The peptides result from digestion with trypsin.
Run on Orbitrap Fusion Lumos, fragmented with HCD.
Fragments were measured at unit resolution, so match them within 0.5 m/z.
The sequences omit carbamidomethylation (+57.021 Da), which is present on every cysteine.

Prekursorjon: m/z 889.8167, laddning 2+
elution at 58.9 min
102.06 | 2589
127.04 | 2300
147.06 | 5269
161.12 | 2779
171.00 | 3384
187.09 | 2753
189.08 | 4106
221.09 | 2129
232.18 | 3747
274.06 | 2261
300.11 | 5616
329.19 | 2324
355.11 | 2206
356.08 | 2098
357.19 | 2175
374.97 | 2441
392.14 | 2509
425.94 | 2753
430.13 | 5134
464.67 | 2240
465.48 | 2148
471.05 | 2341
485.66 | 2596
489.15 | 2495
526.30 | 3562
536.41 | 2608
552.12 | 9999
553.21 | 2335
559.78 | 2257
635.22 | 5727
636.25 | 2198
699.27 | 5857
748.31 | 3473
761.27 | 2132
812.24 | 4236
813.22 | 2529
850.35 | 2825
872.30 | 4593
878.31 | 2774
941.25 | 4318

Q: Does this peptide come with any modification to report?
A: Yes. To report: oxidation on M11.

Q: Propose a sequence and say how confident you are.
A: TSEGMDGCELM[Oxidation]CCGR
Confidence: confident

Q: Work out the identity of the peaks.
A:
m/z 232.18: y2
m/z 392.14: y3
m/z 552.12: y4
m/z 699.27: y5
m/z 812.24: y6
m/z 941.25: y7
m/z 189.08: b2
m/z 171.00: b2-H2O
m/z 300.11: b3-H2O
m/z 357.19: b4-H2O
m/z 161.12: a2
m/z 374.97: b4 or y3-NH3
m/z 553.21: y4 isotope
m/z 813.22: y6 isotope